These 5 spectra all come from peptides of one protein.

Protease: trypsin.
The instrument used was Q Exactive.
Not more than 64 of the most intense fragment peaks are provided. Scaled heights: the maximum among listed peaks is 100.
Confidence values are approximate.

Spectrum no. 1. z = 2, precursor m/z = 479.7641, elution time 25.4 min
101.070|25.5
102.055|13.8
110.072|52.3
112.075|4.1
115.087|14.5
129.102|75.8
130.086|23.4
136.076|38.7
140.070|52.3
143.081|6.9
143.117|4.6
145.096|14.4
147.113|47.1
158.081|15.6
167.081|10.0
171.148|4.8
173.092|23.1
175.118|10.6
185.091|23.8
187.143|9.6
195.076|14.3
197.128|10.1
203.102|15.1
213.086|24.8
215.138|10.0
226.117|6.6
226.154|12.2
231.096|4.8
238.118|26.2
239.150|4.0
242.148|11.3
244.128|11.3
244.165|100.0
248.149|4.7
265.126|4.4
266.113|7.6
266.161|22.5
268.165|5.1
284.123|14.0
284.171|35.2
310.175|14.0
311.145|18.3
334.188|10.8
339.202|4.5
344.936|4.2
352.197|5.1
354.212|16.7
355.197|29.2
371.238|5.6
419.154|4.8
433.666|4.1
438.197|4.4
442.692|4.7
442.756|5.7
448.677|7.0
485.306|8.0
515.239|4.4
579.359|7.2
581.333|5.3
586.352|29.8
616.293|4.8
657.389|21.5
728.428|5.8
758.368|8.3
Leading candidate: ETAATLQPK (confident, 99%)
Fragment ions: y1 at 147.11; y2 at 244.17; y4 at 485.31; y5 at 586.35; y6 at 657.39; y7 at 728.43; b2 at 231.10; y1-H2O at 129.10; y1-NH3 at 130.09; y2-H2O at 226.15; y3-H2O at 354.21; y3-NH3 at 355.20; b2-H2O at 213.09; b3-H2O at 284.12; a1 at 102.06; a2 at 203.10; internal TAA-H2O at 226.12; internal TAA at 244.13; internal LQP at 339.20; immonium Q at 101.07

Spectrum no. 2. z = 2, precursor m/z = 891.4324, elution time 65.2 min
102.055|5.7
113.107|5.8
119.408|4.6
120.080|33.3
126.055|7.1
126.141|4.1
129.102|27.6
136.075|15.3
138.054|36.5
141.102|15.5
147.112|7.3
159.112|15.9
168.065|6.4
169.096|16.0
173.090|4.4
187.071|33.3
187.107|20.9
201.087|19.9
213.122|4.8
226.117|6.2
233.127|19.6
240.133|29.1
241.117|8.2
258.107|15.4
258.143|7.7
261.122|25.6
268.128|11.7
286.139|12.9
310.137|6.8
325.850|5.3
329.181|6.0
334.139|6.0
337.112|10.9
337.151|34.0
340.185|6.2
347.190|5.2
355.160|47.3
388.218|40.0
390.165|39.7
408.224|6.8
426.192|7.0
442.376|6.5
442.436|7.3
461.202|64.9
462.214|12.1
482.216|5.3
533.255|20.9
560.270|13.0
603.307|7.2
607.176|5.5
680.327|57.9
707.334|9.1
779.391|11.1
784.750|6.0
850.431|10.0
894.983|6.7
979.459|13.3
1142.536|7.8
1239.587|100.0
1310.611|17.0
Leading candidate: EGVSVAPYEAVFADAEK (confident, 99%)
Fragment ions: y1 at 147.11; y3 at 347.19; y4 at 462.21; y5 at 533.26; y6 at 680.33; y7 at 779.39; y8 at 850.43; y9 at 979.46; y10 at 1142.54; y11 at 1239.59; y12 at 1310.61; b2 at 187.07; b3 at 286.14; y1-H2O at 129.10; y3-H2O at 329.18; b3-H2O at 268.13; b4-H2O at 355.16; a1 at 102.06; a3 at 258.14; internal AP-CO at 141.10; internal VS-CO at 159.11; internal AP at 169.10; internal EA-CO at 173.09; internal VS at 187.11; internal EA at 201.09; internal PY-CO at 233.13; internal ADA at 258.11; internal PY at 261.12; internal FAD at 334.14; internal PYE at 390.17; internal APYE at 461.20; internal PYEAV at 560.27; internal PYEAVF at 707.33; immonium F at 120.08; immonium Y at 136.08

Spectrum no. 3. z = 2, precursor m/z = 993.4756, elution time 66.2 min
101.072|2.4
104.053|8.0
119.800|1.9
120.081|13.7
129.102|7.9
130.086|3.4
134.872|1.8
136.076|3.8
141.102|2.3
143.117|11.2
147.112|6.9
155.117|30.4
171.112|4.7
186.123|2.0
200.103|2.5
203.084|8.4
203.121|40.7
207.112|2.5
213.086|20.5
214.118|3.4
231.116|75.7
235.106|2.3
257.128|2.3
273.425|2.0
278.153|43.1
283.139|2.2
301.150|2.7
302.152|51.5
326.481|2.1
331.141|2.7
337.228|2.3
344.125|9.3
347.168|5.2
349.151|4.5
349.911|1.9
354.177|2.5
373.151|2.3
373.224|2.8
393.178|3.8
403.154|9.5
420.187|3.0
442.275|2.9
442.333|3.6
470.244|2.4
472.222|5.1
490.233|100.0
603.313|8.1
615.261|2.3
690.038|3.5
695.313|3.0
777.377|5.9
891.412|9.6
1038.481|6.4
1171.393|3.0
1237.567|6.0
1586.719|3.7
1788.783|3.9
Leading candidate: VMAVNSFAQFNSSLPDMK (confident, 99%)
Fragment ions: y1 at 147.11; y2 at 278.15; y3 at 393.18; y4 at 490.23; y5 at 603.31; y7 at 777.38; y8 at 891.41; y9 at 1038.48; y11 at 1237.57; b2 at 231.12; b3 at 302.15; y1-H2O at 129.10; y1-NH3 at 130.09; y4-H2O at 472.22; a2 at 203.12; internal AV-CO at 143.12; internal AV at 171.11; internal VN-CO at 186.12; internal AQ at 200.10; internal MA at 203.08; internal SF-CO at 207.11; internal PD at 213.09; internal VN at 214.12; internal SF at 235.11; internal VNS-H2O at 283.14; internal VNS at 301.15; internal NSF-H2O at 331.14; internal PDM at 344.13; internal FAQ at 347.17; internal NSF at 349.15; internal NSFA at 420.19; immonium Q at 101.07; immonium M at 104.05; immonium F at 120.08

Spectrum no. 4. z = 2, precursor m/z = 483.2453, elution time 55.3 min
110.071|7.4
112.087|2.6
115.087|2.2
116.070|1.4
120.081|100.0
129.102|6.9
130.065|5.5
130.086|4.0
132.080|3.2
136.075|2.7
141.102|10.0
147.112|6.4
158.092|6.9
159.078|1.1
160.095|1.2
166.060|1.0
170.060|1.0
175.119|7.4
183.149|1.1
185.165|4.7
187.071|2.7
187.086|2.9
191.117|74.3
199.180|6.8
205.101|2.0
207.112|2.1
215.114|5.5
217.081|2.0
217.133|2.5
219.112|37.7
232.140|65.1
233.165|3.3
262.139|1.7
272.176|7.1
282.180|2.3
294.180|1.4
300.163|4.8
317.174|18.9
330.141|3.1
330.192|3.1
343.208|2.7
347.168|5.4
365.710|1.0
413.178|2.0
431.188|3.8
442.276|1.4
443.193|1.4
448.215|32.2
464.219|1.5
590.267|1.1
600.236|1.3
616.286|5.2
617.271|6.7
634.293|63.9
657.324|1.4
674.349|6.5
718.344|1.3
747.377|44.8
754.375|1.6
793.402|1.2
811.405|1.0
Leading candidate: AFLWTDGR (confident, 99%)
Fragment ions: y1 at 175.12; y2 at 232.14; y3 at 347.17; y4 at 448.22; y5 at 634.29; y6 at 747.38; b2 at 219.11; y1-NH3 at 158.09; y2-NH3 at 215.11; y3-NH3 at 330.14; y4-NH3 at 431.19; y5-H2O at 616.29; y5-NH3 at 617.27; a2 at 191.12; internal TD at 217.08; immonium R-NH3 at 112.09; immonium F at 120.08

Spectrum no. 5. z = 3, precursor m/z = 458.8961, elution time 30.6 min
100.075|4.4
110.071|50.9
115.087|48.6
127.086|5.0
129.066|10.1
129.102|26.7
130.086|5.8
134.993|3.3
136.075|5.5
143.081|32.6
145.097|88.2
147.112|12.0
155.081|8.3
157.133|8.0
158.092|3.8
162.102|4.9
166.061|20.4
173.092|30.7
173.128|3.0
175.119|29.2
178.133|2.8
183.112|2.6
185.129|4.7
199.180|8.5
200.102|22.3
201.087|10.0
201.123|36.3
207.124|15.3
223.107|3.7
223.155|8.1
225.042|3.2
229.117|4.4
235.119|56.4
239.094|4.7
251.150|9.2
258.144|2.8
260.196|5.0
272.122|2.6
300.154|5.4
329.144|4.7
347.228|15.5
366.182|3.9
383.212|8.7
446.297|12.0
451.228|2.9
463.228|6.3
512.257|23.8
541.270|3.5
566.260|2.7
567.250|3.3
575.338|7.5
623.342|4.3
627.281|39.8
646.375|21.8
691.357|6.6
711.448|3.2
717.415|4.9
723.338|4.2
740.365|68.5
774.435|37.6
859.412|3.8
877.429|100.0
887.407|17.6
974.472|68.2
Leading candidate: TALDPHLDEAHR (confident, 99%)
Fragment ions: y1 at 175.12; y3 at 383.21; y4 at 512.26; y5 at 627.28; y6 at 740.37; y7 at 877.43; y8 at 974.47; b2 at 173.09; y1-NH3 at 158.09; y3-NH3 at 366.18; y6-NH3 at 723.34; y7-H2O at 859.41; b2-H2O at 155.08; a2 at 145.10; internal AL-CO at 157.13; internal AL at 185.13; internal EA at 201.09; internal LD-CO at 201.12; internal PH-CO at 207.12; internal HL-CO at 223.16; internal LD at 229.12; internal PH at 235.12; internal HL at 251.15; internal ALD at 300.15; internal LDPH at 463.23; immonium H at 110.07
Looks chimeric with: AAGAAEVSLK, charge 2, m/z 458.76; its peaks: b2 at 143.08; y1 at 147.11; b3 at 200.10; y2 at 260.20; y3 at 347.23; y4 at 446.30; y5 at 575.34; y6 at 646.38; y7 at 717.42; y8 at 774.44

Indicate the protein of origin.
Xaa-Pro aminopeptidase (HMPREF9195_01675, A0AA87NM14, Treponema medium).

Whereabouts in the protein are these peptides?
AFLWTDGR (62-69), VMAVNSFAQFNSSLPDMK (116-133), EGVSVAPYEAVFADAEK (243-259), ETAATLQPK (375-383), TALDPHLDEAHR (564-575).

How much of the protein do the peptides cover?
64 out of 585 residues (11%).